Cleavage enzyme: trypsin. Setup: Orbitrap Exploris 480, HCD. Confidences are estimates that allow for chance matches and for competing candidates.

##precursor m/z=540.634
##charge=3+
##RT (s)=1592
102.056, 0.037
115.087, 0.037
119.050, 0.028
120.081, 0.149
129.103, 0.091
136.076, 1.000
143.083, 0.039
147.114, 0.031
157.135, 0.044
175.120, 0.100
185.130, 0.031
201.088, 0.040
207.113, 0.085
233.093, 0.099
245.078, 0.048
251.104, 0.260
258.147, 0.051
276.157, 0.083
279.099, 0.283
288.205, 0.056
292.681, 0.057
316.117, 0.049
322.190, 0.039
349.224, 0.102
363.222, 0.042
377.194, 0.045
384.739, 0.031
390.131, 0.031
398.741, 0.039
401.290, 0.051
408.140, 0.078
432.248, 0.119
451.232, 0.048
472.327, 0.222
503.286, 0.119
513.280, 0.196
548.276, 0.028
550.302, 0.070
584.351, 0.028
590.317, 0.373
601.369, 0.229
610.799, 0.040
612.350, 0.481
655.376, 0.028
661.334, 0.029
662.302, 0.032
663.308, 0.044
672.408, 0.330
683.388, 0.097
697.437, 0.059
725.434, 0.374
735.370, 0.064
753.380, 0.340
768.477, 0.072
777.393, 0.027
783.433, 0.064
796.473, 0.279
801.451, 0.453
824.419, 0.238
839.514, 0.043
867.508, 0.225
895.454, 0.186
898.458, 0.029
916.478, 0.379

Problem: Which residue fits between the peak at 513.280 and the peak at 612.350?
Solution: The residue matching the gap of 99.070 is valine (V), residue mass 99.068.

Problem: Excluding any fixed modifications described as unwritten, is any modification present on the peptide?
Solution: The answer is no.

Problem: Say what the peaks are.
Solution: y1 147.114, y2 276.157, y4 432.248, y5 503.286, y6 590.317, y7 753.380, y7^2 377.194, y8 824.419, y9 895.454, b2 185.130, b5 513.280, b6 612.350, b7 725.434, b7^2 363.222, b8 796.473, b8^2 398.741, b9 867.508, y1-H2O 129.103, y2-H2O 258.147, y7-H2O 735.370, b11-H2O^2 550.302, a2 157.135, a6 584.351, a7 697.437, a8 768.477, a9 839.514, int. AA-CO 115.087, int. AA 143.083, int. YS-H2O 233.093, int. YS 251.104, imm. E 102.056, imm. Y 136.076

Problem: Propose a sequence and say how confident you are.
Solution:
1. ALRGDVLAAYSAGVEK (prob. 0.99)